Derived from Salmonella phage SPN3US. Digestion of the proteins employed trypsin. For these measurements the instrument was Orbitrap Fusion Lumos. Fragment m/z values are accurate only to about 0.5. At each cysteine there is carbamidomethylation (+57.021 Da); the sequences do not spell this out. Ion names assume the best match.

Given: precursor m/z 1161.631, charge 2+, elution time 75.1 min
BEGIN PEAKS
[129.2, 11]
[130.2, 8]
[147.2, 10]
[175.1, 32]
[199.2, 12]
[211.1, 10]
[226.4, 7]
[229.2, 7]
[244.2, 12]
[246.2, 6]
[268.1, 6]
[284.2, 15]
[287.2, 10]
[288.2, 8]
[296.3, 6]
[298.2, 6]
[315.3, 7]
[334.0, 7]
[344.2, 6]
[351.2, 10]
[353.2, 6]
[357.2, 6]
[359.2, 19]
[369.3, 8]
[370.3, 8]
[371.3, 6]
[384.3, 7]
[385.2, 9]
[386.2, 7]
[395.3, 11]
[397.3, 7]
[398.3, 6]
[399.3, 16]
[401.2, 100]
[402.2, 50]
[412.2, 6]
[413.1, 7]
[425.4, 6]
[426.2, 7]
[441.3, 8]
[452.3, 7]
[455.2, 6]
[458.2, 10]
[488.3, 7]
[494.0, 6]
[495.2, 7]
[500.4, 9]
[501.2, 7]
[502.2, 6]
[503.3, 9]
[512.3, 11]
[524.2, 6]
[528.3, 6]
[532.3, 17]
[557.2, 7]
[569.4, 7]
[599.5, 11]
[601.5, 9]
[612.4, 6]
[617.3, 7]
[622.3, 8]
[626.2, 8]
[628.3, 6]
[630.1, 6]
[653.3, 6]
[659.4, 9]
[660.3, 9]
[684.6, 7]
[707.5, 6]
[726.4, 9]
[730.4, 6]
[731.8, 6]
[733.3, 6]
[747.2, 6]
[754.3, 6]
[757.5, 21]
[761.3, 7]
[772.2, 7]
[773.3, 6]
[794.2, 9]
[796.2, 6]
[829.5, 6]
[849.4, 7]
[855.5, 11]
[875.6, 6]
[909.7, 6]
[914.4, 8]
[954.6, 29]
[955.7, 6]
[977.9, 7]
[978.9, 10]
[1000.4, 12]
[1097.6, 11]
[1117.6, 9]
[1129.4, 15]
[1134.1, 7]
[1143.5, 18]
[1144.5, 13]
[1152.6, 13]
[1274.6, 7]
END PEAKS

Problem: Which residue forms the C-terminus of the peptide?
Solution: The residue is arginine (R).

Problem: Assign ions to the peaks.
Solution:
175.1 y1
288.2 y2
353.2 b3-NH3
359.2 y3
370.3 b3
441.3 b4
488.3 y4
601.5 y5
726.4 b6
757.5 y6
855.5 b7
954.6 b8
955.7 b8 isotope
1097.6 y9-H2O or y19^2+
1152.6 precursor-H2O^2+

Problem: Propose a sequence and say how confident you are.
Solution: KLQAWVEVPGVDQDRIEALR - very strong, 99%

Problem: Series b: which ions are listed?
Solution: b3, b4, b6, b7 and b8.